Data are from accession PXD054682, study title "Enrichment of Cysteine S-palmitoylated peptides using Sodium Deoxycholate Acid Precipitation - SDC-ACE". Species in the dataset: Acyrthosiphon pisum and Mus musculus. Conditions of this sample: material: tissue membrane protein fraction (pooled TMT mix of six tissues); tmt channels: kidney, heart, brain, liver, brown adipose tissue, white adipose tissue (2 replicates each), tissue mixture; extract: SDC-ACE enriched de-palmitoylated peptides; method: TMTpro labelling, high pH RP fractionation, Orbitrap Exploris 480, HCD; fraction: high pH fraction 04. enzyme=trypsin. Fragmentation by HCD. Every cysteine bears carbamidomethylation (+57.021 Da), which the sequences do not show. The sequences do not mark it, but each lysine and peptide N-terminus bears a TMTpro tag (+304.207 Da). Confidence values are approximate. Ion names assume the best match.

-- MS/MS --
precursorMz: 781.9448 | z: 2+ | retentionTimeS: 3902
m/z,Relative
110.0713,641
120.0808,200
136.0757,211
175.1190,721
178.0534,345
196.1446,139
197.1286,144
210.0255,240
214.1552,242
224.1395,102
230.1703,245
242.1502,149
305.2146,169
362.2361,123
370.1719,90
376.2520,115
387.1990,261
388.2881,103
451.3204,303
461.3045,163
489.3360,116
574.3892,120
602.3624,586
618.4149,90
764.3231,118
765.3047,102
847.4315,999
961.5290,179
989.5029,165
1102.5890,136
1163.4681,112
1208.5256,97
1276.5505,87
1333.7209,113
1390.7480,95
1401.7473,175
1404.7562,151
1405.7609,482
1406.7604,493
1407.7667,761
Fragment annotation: 175.1190: y1+ | 242.1502: internal-ALG | 305.2146: whole tag | 362.2361: b1+ | 461.3045: b2+ | 574.3892: b3+ | 602.3624: y6+ | 961.5290: b8+ | 989.5029: y11+ | 1102.5890: y12+
Top candidate: GVLGGTGDALGVSR
Chance of being right: 90%
Mods: only the fixed ones; Elemental formula: C60[13C]7H116N18[15N]2O22; Theoretical neutral mass: 1561.8749 Da; Share of listed intensity explained: 25%; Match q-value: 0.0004; Protein match: Peroxisomal ATPase PEX6 (Pex6, Q99LC9); Position in protein: 196-209; Stretches of unproven order: G4-D8, A9-S13